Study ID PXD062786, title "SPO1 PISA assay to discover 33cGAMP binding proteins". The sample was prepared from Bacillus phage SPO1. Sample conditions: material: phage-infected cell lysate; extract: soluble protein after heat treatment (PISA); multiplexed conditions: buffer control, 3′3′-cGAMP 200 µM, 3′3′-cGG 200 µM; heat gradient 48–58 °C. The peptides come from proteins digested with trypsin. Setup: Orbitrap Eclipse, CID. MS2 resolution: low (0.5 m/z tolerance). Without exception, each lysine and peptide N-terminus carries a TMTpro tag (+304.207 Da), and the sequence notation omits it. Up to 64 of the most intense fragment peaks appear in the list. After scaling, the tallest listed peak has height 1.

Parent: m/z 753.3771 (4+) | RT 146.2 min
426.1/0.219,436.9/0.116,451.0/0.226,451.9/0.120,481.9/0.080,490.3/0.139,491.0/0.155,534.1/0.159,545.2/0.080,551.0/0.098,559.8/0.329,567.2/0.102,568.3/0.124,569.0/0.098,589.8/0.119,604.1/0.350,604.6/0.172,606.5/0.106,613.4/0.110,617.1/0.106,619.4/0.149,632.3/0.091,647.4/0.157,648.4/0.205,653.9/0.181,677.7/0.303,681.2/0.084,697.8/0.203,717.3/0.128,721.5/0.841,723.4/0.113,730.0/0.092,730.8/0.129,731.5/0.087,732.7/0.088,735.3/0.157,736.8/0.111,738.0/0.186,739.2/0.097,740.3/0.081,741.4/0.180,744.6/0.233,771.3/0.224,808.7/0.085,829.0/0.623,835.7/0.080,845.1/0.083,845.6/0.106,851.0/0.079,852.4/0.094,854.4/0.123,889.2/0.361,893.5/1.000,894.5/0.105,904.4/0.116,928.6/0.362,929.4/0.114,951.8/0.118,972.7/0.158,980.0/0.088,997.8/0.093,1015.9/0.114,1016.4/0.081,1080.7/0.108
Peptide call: YVNGLESSAEDM[Oxidation]SSSLFDAHVK
Posterior probability: 0.99
Alternative assignments: none
Molecular formula: C118[13C]14H206N28[15N]4O45S | Theoretical neutral mass: 3009.4887 Da | Error: -3.1 ppm | Intensity explained: 25% | Bonds covered: 8 of 21 | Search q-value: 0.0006 | Observed mass: 3009.479 Da | Stretches of unproven order: Y1-L5, M12-S13, S14-K22
Labelled peaks: 677.7 y16³⁺ | 735.3 b11²⁺ | 829.0 y12²⁺ | 852.4 b13²⁺ | 893.5 y13²⁺ | 928.6 y14²⁺ | 972.7 y15²⁺ | 1080.7 y17²⁺